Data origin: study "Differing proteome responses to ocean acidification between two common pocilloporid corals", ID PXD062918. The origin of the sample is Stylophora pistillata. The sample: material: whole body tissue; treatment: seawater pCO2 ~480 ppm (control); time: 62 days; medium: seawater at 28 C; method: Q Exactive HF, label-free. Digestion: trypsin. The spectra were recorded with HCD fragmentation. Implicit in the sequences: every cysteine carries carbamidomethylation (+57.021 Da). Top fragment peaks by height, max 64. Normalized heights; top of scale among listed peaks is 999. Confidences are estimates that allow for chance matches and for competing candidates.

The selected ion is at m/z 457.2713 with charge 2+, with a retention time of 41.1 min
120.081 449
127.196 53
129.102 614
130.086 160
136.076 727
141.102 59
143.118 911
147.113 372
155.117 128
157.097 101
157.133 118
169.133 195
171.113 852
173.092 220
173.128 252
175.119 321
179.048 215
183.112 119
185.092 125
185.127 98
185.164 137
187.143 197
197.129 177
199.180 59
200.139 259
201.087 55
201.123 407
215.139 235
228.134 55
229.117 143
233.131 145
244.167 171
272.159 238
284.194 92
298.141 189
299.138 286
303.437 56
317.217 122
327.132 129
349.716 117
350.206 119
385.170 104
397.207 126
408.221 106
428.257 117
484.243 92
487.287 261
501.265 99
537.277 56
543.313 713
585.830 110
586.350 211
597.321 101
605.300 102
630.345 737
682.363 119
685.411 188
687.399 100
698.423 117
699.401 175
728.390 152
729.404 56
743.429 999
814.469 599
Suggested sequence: VALSPEAVK [0.99]
Molecular formula: C41H72N10O13; Explained intensity: 56%; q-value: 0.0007; Protein: NAD(P) transhydrogenase, mitochondrial (Nnt, A0A2B4SX48); Protein positions: 93-101; Observed mass: 912.528 Da; Order not fixed by the main ion series: P5-E6, A7-V8
Assigned peaks:
120.081 449 ?
127.196 53 ?
129.102 614 y1-H2O
130.086 160 y1-NH3
136.076 727 ?
141.102 59 ?
143.118 911 a2
147.113 372 y1
155.117 128 ?
157.097 101 internal-SP-CO
157.133 118 internal-AL-CO
169.133 195 ?
171.113 852 b2
173.092 220 internal-EA-CO
173.128 252 internal-LS-CO
175.119 321 ?
179.048 215 ?
183.112 119 internal-LS-H2O
185.092 125 internal-SP
185.127 98 internal-AL
185.164 137 ?
187.143 197 ?
197.129 177 ?
199.180 59 ?
200.139 259 ?
201.087 55 internal-EA
201.123 407 internal-LS
215.139 235 ?
228.134 55 ?
229.117 143 ?
233.131 145 ?
244.167 171 ?
272.159 238 y5 2+
284.194 92 b3
298.141 189 internal-PEA
299.138 286 ?
303.437 56 ?
317.217 122 y3
327.132 129 ?
349.716 117 ?
350.206 119 ?
385.170 104 internal-SPEA
397.207 126 internal-PEAV
408.221 106 ?
428.257 117 ?
484.243 92 ?
487.287 261 ?
501.265 99 ?
537.277 56 ?
543.313 713 y5
585.830 110 ?
586.350 211 ?
597.321 101 b6
605.300 102 ?
630.345 737 y6
682.363 119 ?
685.411 188 ?
687.399 100 ?
698.423 117 ?
699.401 175 ?
728.390 152 ?
729.404 56 ?
743.429 999 y7
814.469 599 y8